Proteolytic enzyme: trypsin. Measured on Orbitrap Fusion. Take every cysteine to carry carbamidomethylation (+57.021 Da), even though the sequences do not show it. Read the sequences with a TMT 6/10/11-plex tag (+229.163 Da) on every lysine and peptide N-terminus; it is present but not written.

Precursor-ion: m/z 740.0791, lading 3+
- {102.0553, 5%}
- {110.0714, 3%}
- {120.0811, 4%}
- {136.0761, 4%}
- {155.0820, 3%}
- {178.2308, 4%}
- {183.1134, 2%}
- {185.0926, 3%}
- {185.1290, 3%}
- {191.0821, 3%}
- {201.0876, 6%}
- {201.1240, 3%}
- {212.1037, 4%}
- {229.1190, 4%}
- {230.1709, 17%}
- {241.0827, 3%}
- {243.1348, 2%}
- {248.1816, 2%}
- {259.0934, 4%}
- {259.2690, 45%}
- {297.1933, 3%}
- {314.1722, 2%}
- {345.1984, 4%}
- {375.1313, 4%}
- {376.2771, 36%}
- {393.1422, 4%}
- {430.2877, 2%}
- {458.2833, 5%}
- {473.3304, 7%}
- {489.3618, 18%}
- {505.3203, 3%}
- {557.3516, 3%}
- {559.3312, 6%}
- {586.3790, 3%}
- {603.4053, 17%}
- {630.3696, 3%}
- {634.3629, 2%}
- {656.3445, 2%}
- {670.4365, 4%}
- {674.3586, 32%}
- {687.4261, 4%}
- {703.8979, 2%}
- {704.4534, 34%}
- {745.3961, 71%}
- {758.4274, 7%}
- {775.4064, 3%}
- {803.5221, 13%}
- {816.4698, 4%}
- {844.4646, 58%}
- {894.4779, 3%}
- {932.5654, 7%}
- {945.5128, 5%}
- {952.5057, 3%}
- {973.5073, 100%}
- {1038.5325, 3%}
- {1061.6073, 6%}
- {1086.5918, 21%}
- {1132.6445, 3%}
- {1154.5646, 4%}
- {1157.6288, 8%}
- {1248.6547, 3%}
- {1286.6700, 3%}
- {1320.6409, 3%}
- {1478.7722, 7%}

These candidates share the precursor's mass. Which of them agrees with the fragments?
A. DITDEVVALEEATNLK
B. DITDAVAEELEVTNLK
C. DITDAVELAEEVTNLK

Option C.

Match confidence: almost certain
Assignments: 376.2771 y1+, 489.3618 y2+, 603.4053 y3+, 704.4534 y4+, 803.5221 y5+, 932.5654 y6+, 1061.6073 y7+, 1132.6445 y8+, 345.1984 b1+, 458.2833 b2+, 559.3312 b3+, 674.3586 b4+, 745.3961 b5+, 844.4646 b6+, 973.5073 b7+, 1086.5918 b8+, 1157.6288 b9+, 1286.6700 b10+, 586.3790 y3-NH3+, 687.4261 y4-NH3+, 656.3445 b4-H2O+, 430.2877 a2+, 816.4698 a6+, 945.5128 a7+, 183.1134 internal VT-H2O, 185.1290 internal LA, 201.0876 internal AE, 201.1240 internal VT, 229.1190 internal VE, 241.0827 internal EE-H2O, 243.1348 internal EL, 259.0934 internal EE, 314.1722 internal ELA, 102.0553 immonium E, 230.1709 whole tag